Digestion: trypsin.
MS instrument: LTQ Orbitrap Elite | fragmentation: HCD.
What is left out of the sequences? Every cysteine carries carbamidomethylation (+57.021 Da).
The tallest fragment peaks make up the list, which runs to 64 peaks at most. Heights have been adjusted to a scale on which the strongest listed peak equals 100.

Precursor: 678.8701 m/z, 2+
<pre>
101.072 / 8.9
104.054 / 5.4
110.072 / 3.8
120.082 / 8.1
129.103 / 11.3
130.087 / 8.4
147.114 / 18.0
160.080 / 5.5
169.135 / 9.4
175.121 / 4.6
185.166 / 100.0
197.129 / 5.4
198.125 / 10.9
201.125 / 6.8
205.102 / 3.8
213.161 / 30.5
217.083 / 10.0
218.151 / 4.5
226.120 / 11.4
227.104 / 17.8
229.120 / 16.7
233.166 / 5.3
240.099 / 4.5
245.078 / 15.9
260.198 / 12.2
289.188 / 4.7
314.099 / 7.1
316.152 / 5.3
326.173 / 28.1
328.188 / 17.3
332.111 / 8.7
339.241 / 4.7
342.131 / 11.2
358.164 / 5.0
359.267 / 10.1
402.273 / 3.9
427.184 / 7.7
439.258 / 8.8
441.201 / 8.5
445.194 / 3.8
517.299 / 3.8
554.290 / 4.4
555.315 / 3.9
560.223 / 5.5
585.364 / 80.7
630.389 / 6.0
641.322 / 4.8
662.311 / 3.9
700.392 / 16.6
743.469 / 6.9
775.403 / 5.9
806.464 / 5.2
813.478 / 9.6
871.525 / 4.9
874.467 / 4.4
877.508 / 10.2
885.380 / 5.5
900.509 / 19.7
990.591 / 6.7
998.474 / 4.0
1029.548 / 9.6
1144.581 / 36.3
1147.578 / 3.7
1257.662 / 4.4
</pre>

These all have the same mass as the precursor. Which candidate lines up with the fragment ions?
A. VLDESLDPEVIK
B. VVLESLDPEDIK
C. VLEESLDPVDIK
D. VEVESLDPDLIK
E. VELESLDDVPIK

A - VLDESLDPEVIK.

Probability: 99%
Assigned peaks: 129.103 (y1-H2O+), 130.087 (y1-NH3+), 147.114 (y1+), 185.166 (a2+), 201.125 (int SL), 213.161 (b2+), 217.083 (int ES), 227.104 (int PE), 229.120 (int LD), 245.078 (int DE), 260.198 (y2+), 314.099 (int DES-H2O), 316.152 (int SLD), 326.173 (int LDP), 328.188 (b3+), 332.111 (int DES), 342.131 (int DPE), 358.164 (int LDE), 359.267 (y3+), 439.258 (int PEVI), 441.201 (int DPEV), 445.194 (int LDES), 585.364 (y5+), 700.392 (y6+), 813.478 (y7+), 900.509 (y8+), 998.474 (b9+), 1029.548 (y9+), 1144.581 (y10+), 1257.662 (y11+)